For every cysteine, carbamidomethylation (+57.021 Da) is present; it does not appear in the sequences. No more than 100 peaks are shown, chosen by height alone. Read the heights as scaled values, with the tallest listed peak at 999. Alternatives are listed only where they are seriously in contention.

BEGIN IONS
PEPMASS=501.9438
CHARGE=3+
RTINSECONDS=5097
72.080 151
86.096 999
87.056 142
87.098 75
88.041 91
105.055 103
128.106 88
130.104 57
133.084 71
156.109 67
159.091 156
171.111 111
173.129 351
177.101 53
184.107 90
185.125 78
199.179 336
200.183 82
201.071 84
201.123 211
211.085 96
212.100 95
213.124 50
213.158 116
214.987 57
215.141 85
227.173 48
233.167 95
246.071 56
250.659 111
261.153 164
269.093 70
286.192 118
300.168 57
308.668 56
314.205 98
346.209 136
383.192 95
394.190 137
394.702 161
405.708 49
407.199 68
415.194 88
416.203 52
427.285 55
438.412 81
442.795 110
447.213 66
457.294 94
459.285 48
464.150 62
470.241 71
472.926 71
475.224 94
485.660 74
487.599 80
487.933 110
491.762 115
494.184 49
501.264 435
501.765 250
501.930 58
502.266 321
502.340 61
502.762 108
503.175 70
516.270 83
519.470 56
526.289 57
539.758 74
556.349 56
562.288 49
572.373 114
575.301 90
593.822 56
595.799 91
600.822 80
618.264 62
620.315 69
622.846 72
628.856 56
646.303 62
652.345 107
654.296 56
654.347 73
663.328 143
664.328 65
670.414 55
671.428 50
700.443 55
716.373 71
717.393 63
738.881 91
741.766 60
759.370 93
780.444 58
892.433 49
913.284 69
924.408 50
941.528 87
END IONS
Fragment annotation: nothing assigned
Proposed peptides: none found
Precursor neutral mass: 1502.810 Da

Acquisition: The sample analysed here came from Morus alba. Conditions of this sample: material: suspension culture cells; extract: total protein, phenol extraction, tryptic digest. The peptides come from proteins digested with trypsin. Instrument used: 6550 iFunnel Q-TOF LC/MS. Fragmentation used: CID.